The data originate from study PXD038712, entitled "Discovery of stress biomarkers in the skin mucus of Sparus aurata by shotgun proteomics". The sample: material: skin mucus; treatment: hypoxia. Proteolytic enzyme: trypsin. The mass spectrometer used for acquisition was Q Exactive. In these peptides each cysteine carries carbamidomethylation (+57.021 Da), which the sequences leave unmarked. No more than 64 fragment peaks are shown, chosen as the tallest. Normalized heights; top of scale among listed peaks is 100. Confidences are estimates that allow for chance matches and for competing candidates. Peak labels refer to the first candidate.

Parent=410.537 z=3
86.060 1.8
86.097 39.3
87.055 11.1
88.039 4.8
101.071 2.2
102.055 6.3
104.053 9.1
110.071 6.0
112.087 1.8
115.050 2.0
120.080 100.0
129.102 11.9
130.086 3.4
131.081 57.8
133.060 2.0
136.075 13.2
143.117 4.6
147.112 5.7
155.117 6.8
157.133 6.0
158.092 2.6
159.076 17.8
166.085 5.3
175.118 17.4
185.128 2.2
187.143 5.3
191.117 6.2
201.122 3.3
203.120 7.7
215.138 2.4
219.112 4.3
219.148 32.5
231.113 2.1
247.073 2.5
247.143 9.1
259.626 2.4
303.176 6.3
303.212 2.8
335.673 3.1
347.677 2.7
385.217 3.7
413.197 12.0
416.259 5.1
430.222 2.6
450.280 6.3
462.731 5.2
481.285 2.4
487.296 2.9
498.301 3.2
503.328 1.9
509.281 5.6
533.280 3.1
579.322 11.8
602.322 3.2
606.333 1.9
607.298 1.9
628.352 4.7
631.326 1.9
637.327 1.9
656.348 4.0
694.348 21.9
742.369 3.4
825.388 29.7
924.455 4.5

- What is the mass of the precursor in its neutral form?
  It is 1228.589 Da, since (m/z − 1.00728) × 3 gives that value.

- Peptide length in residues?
  It has 10 residues.

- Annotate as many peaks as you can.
  175.118 y1, 303.212 y2, 450.280 y3, 579.322 y4, 694.348 y5, 347.677 y5^2, 825.388 y6, 413.197 y6^2, 924.455 y7, 462.731 y7^2, 159.076 b2, 158.092 y1-NH3, 131.081 a2, 191.117 internal AF-CO, 203.120 internal VM-CO, 219.112 internal AF, 219.148 internal FV-CO, 231.113 internal VM, 247.073 internal MD, 247.143 internal FV, 88.039 imm D, 102.055 imm E, 104.053 imm M, 112.087 imm R-NH3, 120.080 imm F

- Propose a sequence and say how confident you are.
  SAFVMDEFKR (99%)

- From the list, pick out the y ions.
  y1, y2, y3, y4, y5, y6 and y7.

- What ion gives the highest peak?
  m/z 120.080 = imm F; the immonium ion of phenylalanine.